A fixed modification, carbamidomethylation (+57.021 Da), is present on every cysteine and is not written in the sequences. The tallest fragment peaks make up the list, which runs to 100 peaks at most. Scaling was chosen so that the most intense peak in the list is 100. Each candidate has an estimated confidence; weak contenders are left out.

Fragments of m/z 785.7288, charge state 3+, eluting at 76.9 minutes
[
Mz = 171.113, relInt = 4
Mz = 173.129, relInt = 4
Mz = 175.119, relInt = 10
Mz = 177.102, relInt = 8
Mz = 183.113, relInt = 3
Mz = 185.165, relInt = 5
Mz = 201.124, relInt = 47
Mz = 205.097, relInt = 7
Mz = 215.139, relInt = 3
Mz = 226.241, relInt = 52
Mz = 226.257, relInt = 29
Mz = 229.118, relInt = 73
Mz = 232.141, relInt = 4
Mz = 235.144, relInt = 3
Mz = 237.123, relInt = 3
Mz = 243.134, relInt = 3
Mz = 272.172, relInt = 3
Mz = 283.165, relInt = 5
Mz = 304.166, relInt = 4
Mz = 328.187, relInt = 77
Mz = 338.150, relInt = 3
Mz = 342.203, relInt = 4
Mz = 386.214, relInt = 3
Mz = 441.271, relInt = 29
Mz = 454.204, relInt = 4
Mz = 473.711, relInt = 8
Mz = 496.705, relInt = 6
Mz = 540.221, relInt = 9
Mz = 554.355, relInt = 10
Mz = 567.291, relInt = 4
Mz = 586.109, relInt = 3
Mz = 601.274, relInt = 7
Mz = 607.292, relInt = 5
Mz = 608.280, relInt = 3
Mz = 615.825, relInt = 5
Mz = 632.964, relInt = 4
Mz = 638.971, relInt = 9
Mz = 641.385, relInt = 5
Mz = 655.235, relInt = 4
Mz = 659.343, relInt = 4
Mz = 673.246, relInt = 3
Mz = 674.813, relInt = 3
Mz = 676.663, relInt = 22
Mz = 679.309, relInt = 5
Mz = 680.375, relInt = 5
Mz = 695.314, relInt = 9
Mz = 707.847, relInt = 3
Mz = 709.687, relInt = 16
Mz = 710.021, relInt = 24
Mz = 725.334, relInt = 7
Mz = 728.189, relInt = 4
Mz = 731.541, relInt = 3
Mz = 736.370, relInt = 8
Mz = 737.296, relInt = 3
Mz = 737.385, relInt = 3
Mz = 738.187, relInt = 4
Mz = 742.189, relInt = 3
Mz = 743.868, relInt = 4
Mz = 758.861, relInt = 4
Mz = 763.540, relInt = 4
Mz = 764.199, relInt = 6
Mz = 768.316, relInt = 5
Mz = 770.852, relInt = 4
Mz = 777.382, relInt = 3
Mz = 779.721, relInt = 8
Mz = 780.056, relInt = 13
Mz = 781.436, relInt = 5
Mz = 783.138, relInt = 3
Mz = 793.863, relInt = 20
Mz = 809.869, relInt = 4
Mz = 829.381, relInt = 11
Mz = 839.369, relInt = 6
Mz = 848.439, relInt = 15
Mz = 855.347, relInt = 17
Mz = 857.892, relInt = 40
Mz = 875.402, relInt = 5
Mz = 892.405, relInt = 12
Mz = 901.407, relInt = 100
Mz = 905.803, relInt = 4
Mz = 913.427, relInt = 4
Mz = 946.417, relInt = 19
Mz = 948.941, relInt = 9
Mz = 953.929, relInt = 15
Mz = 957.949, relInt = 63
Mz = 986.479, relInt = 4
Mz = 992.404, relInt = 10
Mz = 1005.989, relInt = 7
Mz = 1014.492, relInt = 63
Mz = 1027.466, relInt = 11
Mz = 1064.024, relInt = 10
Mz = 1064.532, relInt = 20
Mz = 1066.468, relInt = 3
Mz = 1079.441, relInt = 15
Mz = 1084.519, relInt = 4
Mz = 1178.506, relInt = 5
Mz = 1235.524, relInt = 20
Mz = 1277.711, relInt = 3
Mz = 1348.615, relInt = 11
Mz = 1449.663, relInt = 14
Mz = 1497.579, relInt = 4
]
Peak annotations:
175.119 y1
608.280 y5
695.314 y6
855.347 y7
992.404 y8
496.705 y8^2
1079.441 y9
540.221 y9^2
1178.506 y10
1235.524 y11
1348.615 y12
674.813 y12^2
1449.663 y13
725.334 y13^2
793.863 y14^2
829.381 y15^2
857.892 y16^2
901.407 y17^2
957.949 y18^2
1014.492 y19^2
676.663 y19^3
1064.024 y20^2
709.687 y20^3
229.118 b2
328.187 b3
441.271 b4
554.355 b5
641.385 b6
892.405 y17-H2O^2
948.941 y18-H2O^2
201.124 a2
779.721 parent-H2O^3
780.056 parent-NH3^3
171.113 int. IG
215.139 int. TI
710.021 y20^3 isotope
1064.532 y20^2 isotope
Rank 1: DLVLLSGAHTIGVSHCSSMNTR 0.90
Modifications: only the fixed ones
Molecular formula: C97H163N31O33S2
Error: +7.4 ppm
Intensity explained: 68%
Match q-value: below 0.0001

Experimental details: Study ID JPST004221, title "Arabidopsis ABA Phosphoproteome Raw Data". The sample originates from Arabidopsis thaliana. Recorded for this sample: strain: Col-0; genotype: wild type; material: shoot; treatment: abscisic acid (ABA); dose: 50 µM; time: 90 min; extract: phosphopeptide enrichment (HAMMOC). The peptides result from digestion with trypsin. Instrument: Q Exactive, HCD.